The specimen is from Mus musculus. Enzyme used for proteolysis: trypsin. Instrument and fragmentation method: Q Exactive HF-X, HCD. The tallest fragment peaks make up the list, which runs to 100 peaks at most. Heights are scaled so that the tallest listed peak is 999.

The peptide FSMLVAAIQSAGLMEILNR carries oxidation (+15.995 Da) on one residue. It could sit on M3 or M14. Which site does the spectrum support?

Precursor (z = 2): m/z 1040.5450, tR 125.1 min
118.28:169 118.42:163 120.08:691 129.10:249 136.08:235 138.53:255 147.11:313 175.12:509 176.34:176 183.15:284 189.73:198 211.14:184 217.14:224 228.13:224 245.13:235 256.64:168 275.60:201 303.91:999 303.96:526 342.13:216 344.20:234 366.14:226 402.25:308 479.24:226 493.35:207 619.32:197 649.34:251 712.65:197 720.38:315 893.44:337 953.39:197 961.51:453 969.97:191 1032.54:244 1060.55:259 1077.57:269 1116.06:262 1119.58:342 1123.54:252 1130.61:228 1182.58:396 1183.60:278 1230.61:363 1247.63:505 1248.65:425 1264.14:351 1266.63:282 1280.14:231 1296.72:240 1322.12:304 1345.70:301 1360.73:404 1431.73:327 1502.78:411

The ion evidence from b9 at 961.51, y11 at 1247.63 and y14 at 1502.78 matches a modified M14 and not a modification on M3. The modification is located at M14, i.e. FSMLVAAIQSAGLM[+15.9949]EILNR.

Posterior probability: 90%
Ion assignments: 175.12 y1; 402.25 y3; 1032.54 y9; 1247.63 y11; 1360.73 y12; 1502.78 y14; 366.14 b3; 479.24 b4; 649.34 b6; 720.38 b7; 961.51 b9; 1119.58 b11; 1230.61 y11-NH3; 1296.72 y12-CH4SO; 120.08 immonium F